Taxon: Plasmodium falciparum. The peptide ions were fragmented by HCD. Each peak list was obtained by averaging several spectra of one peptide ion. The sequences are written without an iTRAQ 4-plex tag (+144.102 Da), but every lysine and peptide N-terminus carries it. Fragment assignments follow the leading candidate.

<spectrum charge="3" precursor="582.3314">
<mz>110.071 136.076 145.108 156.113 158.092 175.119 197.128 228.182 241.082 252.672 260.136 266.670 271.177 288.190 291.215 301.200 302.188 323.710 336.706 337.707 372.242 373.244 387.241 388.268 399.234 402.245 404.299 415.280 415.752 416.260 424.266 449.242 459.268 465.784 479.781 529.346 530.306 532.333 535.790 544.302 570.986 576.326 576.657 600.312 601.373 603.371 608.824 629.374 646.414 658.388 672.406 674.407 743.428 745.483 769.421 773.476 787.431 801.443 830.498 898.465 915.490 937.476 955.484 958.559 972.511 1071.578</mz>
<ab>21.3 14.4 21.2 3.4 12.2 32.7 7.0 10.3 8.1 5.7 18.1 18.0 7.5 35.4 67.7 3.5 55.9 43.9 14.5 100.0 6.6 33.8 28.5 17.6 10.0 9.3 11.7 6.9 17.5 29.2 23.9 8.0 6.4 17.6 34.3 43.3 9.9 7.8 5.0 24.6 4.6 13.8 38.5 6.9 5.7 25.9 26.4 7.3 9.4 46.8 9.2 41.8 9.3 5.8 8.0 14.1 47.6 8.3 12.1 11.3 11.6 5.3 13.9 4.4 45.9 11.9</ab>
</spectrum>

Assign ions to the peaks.
175.12	y1 +R
416.26	y3 +QL
529.35	y4 +I
658.39	y5 +E
787.43	y6 +E
915.49	y7 +Q
972.51	y8 +G
1071.58	y9 +V
743.43	y12^2 +KAA
260.14	b1 +D
532.33	b2 +K
266.67	b2^2
603.37	b3 +A
302.19	b3^2
674.41	b4 +A
337.71	b4^2
773.48	b5 +V
387.24	b5^2
830.50	b6 +G
415.75	b6^2
958.56	b7 +Q
479.78	b7^2
544.30	b8^2 +E
608.82	b9^2 +E
158.09	y1-NH3
271.18	y2-NH3
399.23	y3-NH3
769.42	y6-H2O
898.47	y7-NH3
449.24	y7-H2O^2
955.48	y8-NH3
535.79	b8-NH3^2
600.31	b9-NH3^2
646.41	a4
745.48	a5
576.33	p-H2O^3
576.66	p-NH3^3
415.28	KAA internal
145.11	cleaved tag

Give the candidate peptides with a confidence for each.
DKAAVGQEEIQLR
Confidence: 99%

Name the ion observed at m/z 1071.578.
The peak at m/z 1071.578 is assigned to y9, which represents the last 9 residues (VGQEEIQLR), charge 1+.